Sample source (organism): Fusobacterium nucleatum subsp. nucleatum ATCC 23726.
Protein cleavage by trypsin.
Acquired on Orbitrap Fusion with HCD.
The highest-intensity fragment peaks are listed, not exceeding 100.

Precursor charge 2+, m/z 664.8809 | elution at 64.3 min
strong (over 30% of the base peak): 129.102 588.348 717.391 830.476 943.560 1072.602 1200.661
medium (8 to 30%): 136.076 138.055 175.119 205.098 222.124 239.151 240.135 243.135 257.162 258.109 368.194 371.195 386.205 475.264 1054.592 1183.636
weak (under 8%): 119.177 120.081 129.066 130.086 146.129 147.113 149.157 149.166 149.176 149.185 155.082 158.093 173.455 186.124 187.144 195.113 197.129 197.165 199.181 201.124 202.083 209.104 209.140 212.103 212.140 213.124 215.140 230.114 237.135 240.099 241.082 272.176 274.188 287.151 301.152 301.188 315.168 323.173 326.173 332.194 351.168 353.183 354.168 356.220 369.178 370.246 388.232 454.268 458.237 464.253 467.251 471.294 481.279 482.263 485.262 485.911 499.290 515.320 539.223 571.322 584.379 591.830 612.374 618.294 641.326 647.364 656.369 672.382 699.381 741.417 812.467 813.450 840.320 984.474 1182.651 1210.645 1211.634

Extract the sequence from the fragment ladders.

The precursor at m/z 664.8809, charge 2+, has a neutral mass of 1327.747 Da.

Stepping through the y ions from the C-terminus, beginning from water plus a proton (19.018):
y1 175.119: +156.101 = R
y2 274.188: +99.069 = V
y3 388.232: +114.044 = N
y4 475.264: +87.032 = S
y5 588.348: +113.084 = L/I
y6 717.391: +129.043 = E
y7 830.476: +113.085 = L/I
y8 943.560: +113.084 = L/I
y9 1072.602: +129.042 = E
y10 1200.661: +128.059 = Q
Whole peptide (MH+) minus the last y ion: 128.09 = K

The b ladder begins at 1.007 (a proton) and is read from the N-terminus:
b2 257.162: +256.155 = a mass that would fit K + Q
b3 386.205: +129.043 = E
b4 499.290: +113.085 = L/I
b5 612.374: +113.084 = L/I
b6 741.417: +129.043 = E

The matched peptide reads KQEILEISNVR and has a calculated mass of 1327.746 Da. Note that the steps do not separate L from I.

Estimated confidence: 99%
Assignments:
158.093 y1-NH3
175.119 y1
201.124 int IS
202.083 int SN
215.140 int EI-CO
230.114 int QE-CO
239.151 b2-H2O
240.099 int QE-H2O
240.135 b2-NH3
243.135 int EI
257.162 b2
258.109 int QE
274.188 y2
301.152 int SNV
315.168 int ISN
353.183 int QEI-H2O
356.220 int EIL
368.194 b3-H2O
369.178 b3-NH3
371.195 int QEI
386.205 b3
388.232 y3
458.237 y4-NH3
471.294 a4
475.264 y4
481.279 b4-H2O
482.263 b4-NH3
485.262 int EILE
499.290 b4
571.322 y5-NH3
584.379 a5
588.348 y5
591.830 y10-H2O++
612.374 b5
656.369 precursor-NH3++
699.381 y6-H2O
717.391 y6
741.417 b6
812.467 y7-H2O
813.450 y7-NH3
830.476 y7
943.560 y8
1054.592 y9-H2O
1072.602 y9
1182.651 y10-H2O
1183.636 y10-NH3
1200.661 y10